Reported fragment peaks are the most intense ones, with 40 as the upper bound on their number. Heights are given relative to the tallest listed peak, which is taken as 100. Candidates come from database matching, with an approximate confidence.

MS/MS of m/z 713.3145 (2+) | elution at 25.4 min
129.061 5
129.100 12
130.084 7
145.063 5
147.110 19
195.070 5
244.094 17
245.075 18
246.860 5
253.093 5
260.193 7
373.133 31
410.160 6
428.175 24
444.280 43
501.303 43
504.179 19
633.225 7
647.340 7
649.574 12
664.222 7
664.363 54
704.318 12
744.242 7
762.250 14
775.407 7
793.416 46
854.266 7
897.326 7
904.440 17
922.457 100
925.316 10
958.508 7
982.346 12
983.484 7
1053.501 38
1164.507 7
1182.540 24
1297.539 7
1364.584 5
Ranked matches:
1. AGDEMEEYGPSIK (confident, 99%)
Mods: none | Molecular formula: C60H92N14O24S | Share of listed intensity explained: 83% | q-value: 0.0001 | Taxon: Actinidia chinensis | Order not fixed by the main ion series: A1-G2, P10-S11
Peak labels: 147.110: y1, 244.094: b3, 245.075: internal-DE, 260.193: y2, 373.133: b4, 444.280: y4, 501.303: y5, 504.179: b5, 633.225: b6, 647.340: y6-17, 664.363: y6, 704.318: parent-18(2+), 744.242: b7-18, 762.250: b7, 775.407: y7-18, 793.416: y7, 897.326: a8, 904.440: y8-18, 922.457: y8, 925.316: b8, 982.346: b9, 1053.501: y9, 1164.507: y10-18, 1182.540: y10, 1297.539: y11

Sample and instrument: Organism(s): Actinidia chinensis. Sample conditions: material: extracellular vesicles from pollen; treatment: germinated pollen; medium: germination medium (10% sucrose, boric acid, calcium nitrate). Enzyme: trypsin. The spectra were recorded on TripleTOF 6600.